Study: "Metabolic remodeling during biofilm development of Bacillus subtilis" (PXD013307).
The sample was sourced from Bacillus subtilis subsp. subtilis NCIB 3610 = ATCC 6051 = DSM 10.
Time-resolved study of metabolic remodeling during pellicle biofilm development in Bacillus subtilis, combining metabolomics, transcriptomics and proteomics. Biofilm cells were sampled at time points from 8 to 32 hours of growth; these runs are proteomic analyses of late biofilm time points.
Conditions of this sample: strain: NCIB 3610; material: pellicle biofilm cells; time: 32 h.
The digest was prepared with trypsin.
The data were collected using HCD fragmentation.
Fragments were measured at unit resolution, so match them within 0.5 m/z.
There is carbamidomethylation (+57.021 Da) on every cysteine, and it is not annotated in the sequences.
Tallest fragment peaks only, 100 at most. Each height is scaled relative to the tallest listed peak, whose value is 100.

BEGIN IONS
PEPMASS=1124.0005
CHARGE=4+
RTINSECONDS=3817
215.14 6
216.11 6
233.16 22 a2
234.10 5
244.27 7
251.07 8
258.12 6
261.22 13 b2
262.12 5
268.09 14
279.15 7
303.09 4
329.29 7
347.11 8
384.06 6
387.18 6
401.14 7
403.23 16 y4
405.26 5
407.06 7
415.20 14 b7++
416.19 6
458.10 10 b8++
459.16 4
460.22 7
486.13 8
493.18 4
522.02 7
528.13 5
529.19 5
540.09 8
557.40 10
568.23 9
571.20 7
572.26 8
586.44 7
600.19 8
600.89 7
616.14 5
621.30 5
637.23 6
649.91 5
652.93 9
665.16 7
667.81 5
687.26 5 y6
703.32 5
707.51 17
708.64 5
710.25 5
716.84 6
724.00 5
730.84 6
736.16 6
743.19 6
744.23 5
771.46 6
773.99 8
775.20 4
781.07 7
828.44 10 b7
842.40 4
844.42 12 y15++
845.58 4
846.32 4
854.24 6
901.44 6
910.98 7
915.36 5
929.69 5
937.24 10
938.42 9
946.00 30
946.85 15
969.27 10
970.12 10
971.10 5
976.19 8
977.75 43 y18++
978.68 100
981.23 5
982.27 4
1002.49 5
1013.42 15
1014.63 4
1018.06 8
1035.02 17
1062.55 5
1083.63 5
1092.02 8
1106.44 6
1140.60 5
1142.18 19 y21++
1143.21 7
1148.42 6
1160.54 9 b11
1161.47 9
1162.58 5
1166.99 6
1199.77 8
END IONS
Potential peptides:
  IFPAVHYSMGGLWVDYDQMTNIPGLFAAGECDYSM(+15.99)HGGNR (high, 98%)
PTMs: oxidation on M35 | Monoisotopic mass: 4491.9810 Da | Mass error: -1.8 ppm | Explained intensity: 19% | Backbone bonds with an ion: 9 of 39 | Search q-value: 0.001 | Protein match: Succinate dehydrogenase flavoprotein subunit (sdhA, P08065) | Position in protein: 347-386 | Organism: Bacillus subtilis | Order not shown by the fragments: I1-F2, P3-Y7, M9-G11, L12-M19, T20-I22, P23-L25, F26-S34, M35-H36, G37-R40